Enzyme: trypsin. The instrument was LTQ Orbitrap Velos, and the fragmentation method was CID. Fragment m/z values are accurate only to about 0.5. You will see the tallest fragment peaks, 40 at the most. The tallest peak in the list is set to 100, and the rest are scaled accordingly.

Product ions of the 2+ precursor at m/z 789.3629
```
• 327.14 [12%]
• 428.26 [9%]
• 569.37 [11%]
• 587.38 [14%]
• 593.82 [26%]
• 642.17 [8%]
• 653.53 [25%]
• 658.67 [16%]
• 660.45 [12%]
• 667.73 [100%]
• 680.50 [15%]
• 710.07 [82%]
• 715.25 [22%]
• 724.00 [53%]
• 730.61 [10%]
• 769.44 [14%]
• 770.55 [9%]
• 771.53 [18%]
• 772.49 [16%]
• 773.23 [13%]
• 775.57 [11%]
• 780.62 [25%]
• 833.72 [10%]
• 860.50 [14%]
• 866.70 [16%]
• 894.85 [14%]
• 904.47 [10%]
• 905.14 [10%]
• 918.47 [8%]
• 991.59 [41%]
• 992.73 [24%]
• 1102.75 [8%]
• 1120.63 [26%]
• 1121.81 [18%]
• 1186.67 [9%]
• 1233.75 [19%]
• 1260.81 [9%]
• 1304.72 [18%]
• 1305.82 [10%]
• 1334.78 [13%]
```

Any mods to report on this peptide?
No modification to report.

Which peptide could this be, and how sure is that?
WSALESEDMHFIL
Estimated confidence: 0.99
Alternative assignments: none

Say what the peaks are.
569.37 [b5-H2O] | 587.38 [b5] | 593.82 [b10++] | 660.45 [y5] | 667.73 [b11++] | 724.00 [b12++] | 775.57 [y6] | 780.62 [prec-H2O++] | 904.47 [y7] | 918.47 [b8] | 991.59 [y8] | 992.73 [y8 13C] | 1120.63 [y9] | 1121.81 [y9 13C] | 1186.67 [b10] | 1233.75 [y10] | 1304.72 [y11] | 1305.82 [y11 13C]